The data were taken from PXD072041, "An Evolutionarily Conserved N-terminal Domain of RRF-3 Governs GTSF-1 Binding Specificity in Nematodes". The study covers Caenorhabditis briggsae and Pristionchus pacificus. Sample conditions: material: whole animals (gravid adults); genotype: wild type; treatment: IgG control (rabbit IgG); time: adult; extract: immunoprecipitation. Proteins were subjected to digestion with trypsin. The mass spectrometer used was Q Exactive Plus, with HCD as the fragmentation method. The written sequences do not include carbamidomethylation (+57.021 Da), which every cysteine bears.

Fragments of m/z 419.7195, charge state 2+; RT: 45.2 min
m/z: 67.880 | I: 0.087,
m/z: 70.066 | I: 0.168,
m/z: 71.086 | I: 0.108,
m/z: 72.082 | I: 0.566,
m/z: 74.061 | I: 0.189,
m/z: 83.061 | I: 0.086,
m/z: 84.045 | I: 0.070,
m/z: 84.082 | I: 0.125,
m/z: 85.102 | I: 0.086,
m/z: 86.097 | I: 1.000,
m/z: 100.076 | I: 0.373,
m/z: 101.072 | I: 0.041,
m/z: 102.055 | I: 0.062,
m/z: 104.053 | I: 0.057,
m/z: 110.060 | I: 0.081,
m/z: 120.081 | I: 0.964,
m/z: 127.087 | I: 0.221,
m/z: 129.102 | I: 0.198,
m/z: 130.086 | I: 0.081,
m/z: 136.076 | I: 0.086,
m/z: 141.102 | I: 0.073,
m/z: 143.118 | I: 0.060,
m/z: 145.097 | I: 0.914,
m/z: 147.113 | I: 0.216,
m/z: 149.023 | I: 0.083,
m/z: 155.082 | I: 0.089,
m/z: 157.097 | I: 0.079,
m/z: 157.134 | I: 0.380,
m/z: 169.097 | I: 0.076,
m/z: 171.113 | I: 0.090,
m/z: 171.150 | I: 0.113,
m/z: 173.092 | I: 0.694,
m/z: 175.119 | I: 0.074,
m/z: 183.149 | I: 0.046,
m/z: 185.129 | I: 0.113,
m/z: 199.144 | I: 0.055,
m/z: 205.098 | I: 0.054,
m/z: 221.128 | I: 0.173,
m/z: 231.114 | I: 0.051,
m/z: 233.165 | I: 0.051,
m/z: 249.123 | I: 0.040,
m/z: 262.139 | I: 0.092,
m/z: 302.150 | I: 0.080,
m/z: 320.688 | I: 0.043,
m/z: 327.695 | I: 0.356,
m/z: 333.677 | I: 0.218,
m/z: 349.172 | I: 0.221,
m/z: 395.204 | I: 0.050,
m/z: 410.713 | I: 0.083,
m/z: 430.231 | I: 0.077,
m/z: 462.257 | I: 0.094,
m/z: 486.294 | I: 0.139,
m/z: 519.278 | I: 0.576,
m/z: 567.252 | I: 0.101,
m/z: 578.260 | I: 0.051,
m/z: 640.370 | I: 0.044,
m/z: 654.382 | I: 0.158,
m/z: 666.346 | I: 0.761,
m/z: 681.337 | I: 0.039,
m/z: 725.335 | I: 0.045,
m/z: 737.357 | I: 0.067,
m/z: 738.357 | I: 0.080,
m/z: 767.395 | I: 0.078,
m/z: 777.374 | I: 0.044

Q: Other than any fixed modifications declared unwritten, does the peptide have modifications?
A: Modifications to report: none.

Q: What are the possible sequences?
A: ATFGLSDK
Match probability: 0.99

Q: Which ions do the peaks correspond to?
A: 74.061 immonium T | 84.082 immonium K-NH3 | 86.097 immonium L/I | 120.081 immonium F | 129.102 y1-H2O | 130.086 y1-NH3 | 143.118 internal GL-CO | 145.097 a2 | 147.113 y1 | 155.082 b2-H2O | 171.113 internal GL | 173.092 b2 | 205.098 internal FG | 221.128 internal TF-CO | 231.114 internal TF-H2O | 249.123 internal TF | 262.139 y2 | 302.150 b3-H2O | 333.677 y6²⁺ | 349.172 y3 | 410.713 p-H2O²⁺ | 462.257 y4 | 519.278 y5 | 666.346 y6 | 767.395 y7

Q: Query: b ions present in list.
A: b2.

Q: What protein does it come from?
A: Lam-2 (WBGene00276112, A0A2A6CR85, Pristionchus pacificus), residues 188 to 195.

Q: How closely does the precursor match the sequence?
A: Error +1.4 ppm vs. calculated m/z 419.7189.

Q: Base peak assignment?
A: m/z 86.097 is identified as immonium L/I, representing the immonium ion of leucine or isoleucine.